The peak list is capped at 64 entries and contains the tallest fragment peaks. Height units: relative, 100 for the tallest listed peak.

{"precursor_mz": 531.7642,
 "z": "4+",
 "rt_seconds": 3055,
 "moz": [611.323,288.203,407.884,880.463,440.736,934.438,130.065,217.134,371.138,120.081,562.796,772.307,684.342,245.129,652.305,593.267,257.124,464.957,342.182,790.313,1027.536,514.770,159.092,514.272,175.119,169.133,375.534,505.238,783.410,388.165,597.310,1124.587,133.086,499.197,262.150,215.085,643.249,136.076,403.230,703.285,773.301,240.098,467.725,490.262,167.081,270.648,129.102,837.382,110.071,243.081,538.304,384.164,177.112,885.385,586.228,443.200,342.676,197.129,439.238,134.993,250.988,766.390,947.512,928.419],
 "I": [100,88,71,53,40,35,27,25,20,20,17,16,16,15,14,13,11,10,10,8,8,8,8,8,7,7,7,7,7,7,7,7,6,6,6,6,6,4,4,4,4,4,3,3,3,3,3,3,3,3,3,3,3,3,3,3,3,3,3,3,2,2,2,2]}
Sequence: EMQQWSIPPFPVSGHDIR (0.99)
Mods: none; Chemical formula: C96H142N26O27S; Matched intensity: 79%; Cleavages seen: 13 of 17; Protein match: CCA tRNA nucleotidyltransferase 1, mitochondrial (TRNT1, Q96Q11); Protein positions: 377-394
What each peak is:
110.071	imm H
120.081	imm F
159.092	imm W
169.133	int. PV-CO
175.119	y1+
197.129	int. PV
217.134	int. PF-CO
243.081	b2-H2O+
245.129	int. PF
257.124	int. QQ
270.648	y4++
288.203	y2+
342.182	int. PPF
342.676	y6++
371.138	b3-H2O+
375.534	y10+++
388.165	int. MQQ
403.230	y3+
407.884	y11+++
440.736	y8++
499.197	b4-H2O+
514.272	y9++
514.770	y9++ isotope
538.304	int. PPFPV
562.796	y10++
593.267	int. PVSGHD
597.310	y5+
611.323	y11++
684.342	y6+
703.285	b5+
766.390	y7-NH3+
772.307	b6-H2O+
783.410	y7+
790.313	b6+
880.463	y8+
1027.536	y9+
1124.587	y10+

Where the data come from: Sample from Homo sapiens. The proteins underwent trypsin digestion. The experiment used HCD for fragmentation.